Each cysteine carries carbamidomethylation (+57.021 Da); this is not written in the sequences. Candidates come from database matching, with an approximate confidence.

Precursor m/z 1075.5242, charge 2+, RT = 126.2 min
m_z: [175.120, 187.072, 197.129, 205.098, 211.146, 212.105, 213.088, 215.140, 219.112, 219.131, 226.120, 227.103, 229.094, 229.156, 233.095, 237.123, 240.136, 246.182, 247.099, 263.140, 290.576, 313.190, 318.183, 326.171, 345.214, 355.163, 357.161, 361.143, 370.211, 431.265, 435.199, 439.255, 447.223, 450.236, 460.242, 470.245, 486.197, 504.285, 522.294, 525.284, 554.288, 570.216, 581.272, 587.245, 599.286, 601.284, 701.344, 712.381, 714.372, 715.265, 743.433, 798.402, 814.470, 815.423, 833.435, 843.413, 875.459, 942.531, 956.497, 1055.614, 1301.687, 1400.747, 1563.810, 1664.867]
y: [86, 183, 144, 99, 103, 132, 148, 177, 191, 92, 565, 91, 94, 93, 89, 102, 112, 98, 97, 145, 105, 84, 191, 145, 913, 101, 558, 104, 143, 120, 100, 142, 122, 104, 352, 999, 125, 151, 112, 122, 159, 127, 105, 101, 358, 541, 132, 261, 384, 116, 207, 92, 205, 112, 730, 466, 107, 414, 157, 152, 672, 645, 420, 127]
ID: DAANNTYVDMIQAGIIDPTK
ID confidence: high
Modified residues: none
Chemical formula: C92H148N24O33S
Precursor mass error: -1.1 ppm
Explained intensity: 36%
Bond coverage: 11 of 19
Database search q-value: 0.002
Protein's organism: Nematostella vectensis
Termini: one end was not made by the enzyme
What each peak is:
345.214 y3
1301.687 y12
1400.747 y13
1563.810 y14
942.531 y9
460.242 y4
743.433 y7
814.470 y8
187.072 b2
1055.614 y10
326.171 int(IDP)
370.211 int(IQAG)
439.255 int(IIDP)
570.216 b6-17
1664.867 y15
486.197 b5
587.245 b6
313.190 int(IQA)

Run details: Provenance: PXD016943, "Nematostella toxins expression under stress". The biological material was derived from Nematostella vectensis. Experimental condition: material: whole polyps (3 females pooled); strain: North Carolina population; treatment: control (20 °C, normal conditions). The protease used was trypsin. Fragmentation was carried out by HCD, with Q Exactive as the instrument.